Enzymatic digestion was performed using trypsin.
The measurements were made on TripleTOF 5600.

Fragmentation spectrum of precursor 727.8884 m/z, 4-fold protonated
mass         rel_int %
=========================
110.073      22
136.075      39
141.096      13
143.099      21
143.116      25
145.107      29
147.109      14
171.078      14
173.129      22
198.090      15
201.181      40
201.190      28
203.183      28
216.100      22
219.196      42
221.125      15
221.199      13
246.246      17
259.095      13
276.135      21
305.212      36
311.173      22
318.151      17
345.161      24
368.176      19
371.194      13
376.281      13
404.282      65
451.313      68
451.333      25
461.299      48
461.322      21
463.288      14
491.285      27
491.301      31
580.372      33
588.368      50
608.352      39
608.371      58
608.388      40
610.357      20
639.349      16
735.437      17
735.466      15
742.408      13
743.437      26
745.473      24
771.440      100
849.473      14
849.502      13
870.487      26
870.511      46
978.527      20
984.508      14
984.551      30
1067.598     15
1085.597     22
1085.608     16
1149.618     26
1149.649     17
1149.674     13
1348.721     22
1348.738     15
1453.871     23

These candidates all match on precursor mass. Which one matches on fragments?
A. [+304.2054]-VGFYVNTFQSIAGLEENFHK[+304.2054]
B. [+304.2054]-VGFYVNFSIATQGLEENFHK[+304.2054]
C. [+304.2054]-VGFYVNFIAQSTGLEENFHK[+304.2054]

[+304.2054]-VGFYVNTFQSIAGLEENFHK[+304.2054], listed as A. Compare the matched b and y ions: 14 for A, 12 for B and 12 for C.

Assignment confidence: secure
Peak labels: 771.440 is b4, 451.313 is y1, 404.282 is b1, 608.371 is b3, 588.368 is y2, 461.299 is b2, 870.511 is b5, 136.075 is Imm-Y, 305.212 is cleaved tag, 580.372 is a3, 984.551 is b6, 743.437 is a4, 216.100 is NT internal, 1085.597 is b7, 1348.721 is y9, 110.073 is Imm-H, 276.135 is FQ internal, 978.527 is y5, 735.437 is y3, 639.349 is y8²⁺, 198.090 is NT-H2O internal, 1067.598 is b7-H2O, 371.194 is AGLE internal, 849.502 is y4, 259.095 is EE internal, 376.281 is a1